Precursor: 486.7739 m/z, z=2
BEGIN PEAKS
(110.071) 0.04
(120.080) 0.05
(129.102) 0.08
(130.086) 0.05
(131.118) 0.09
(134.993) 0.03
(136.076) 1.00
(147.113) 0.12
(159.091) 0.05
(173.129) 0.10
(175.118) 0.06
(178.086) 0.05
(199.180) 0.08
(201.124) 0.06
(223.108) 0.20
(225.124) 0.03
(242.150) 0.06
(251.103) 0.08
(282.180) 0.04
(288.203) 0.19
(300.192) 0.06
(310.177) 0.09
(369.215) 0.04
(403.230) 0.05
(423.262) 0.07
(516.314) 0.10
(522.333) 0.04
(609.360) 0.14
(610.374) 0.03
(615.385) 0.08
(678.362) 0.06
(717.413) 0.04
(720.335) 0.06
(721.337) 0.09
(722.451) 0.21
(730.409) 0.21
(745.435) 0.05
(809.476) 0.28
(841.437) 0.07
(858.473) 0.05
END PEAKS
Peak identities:
129.102 → y1-H2O
130.086 → y1-NH3
136.076 → imm. Y
147.113 → y1
173.129 → int. SL-CO
201.124 → int. SL
223.108 → a2
251.103 → b2
282.180 → int. LSV-H2O
300.192 → int. LSV
310.177 → y2
423.262 → y3
522.333 → y4
609.360 → y5
722.451 → y6
809.476 → y7
Possible sequences:
1. YSLSVLYK (confidence 99%)
Modified residues: none
Elemental formula: C47H73N9O13
Calculated monoisotopic mass: 971.5328 Da
Share of listed intensity explained: 61%
Bond coverage: 7 of 7
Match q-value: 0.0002
Protein match: Synaptobrevin homolog YKT6 (Ykt6, Q9CQW1)
Measured neutral mass: 971.533 Da
Peptide ends: one end was not made by the enzyme

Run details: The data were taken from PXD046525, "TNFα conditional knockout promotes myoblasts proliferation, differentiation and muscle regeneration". This sample is of Mus musculus origin. Sample conditions: material: primary myoblasts; genotype: floxed control (Tnf flox); time: 2 days differentiation; extract: cytoplasmic protein fraction. Proteins were cut into peptides with trypsin. MS2 spectra: HCD, acquired on Orbitrap Exploris 480.